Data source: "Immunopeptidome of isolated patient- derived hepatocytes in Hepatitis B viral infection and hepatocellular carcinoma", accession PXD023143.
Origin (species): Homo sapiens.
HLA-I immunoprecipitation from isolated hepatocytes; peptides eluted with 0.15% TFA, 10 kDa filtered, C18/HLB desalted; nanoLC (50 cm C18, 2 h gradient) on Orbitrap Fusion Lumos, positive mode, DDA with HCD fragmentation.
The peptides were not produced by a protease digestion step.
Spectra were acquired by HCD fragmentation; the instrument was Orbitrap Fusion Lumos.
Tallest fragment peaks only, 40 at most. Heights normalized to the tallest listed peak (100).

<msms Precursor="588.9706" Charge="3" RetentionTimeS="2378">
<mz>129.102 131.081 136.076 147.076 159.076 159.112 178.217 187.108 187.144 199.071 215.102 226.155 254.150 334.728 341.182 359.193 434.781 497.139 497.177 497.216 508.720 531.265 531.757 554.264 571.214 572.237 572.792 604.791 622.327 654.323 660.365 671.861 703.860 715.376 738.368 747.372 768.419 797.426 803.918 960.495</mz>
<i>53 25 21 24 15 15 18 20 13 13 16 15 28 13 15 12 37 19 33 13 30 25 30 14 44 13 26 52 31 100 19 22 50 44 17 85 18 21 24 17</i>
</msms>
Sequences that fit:
1. GTLSVVTM(ox)YHAKAKDQ (very strong)
Modifications: oxidation on M8 | Formula: C76H125N21O25S | Monoisotopic mass: 1763.8876 Da | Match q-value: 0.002 | Measured neutral mass: 1763.890 Da
Peak assignments: a2 131.081, Imm-Y 136.076, y1 147.076, b2 159.076, SV-28 internal 159.112, SV internal 187.108, b3-18 254.150, b4-18 341.182, b4 359.193, y9^2 554.264, y10-64^2 572.792, y10^2 604.791, y11-64^2 622.327, y11^2 654.323, y6 660.365, y12-64^2 671.861, y12^2 703.860, y13-64^2 715.376, y13-18^2 738.368, y13^2 747.372, y7 797.426, y14^2 803.918, y8 960.495